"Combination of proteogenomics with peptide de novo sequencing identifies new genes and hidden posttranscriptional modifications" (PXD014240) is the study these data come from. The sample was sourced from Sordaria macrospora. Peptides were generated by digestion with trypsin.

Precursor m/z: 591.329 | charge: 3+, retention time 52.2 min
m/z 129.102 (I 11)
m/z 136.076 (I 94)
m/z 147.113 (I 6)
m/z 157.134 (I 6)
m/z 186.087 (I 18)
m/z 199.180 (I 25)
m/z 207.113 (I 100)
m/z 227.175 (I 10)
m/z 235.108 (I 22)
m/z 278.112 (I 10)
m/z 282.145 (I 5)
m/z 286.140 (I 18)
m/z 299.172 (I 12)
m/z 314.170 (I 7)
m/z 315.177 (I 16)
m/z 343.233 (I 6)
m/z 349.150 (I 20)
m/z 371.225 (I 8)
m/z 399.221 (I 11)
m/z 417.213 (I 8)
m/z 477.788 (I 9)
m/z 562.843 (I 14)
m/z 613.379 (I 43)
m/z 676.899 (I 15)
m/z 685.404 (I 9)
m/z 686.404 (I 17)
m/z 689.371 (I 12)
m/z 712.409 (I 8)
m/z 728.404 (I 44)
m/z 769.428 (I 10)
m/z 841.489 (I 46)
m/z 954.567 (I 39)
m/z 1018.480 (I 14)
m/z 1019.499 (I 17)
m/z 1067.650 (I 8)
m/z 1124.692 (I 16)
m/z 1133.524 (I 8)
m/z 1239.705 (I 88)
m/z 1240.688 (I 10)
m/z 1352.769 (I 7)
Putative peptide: AYNALN[Deamidated]GLLIDNRPVK
Match confidence: 0.99
Chemical formula: C79H130N22O24
Bond coverage: 12 of 15
Protein match: RRM domain-containing protein (SMACR_02477, A0A8S8ZGJ9)
Protein positions: 127-142
Organism: Sordaria macrospora
Precursor neutral mass: 1770.965 Da
Order not shown by the fragments: A1-Y2, N12-R13, P14-V15
Ions assigned: 147.11 = y1, 343.23 = y3, 613.38 = y5, 728.40 = y6, 841.49 = y7, 954.57 = y8, 477.79 = y8++, 1067.65 = y9, 1124.69 = y10, 562.84 = y10++, 1239.71 = y11, 1352.77 = y12, 676.90 = y12++, 712.41 = y13++, 769.43 = y14++, 235.11 = b2, 349.15 = b3, 129.10 = y1-H2O, 207.11 = a2, 186.09 = int. NA, 199.18 = int. LL-CO, 227.18 = int. LL, 278.11 = int. YN, 286.14 = int. LN[Deamidated]G, 299.17 = int. NAL, 399.22 = int. LN[Deamidated]GL, 136.08 = imm. Y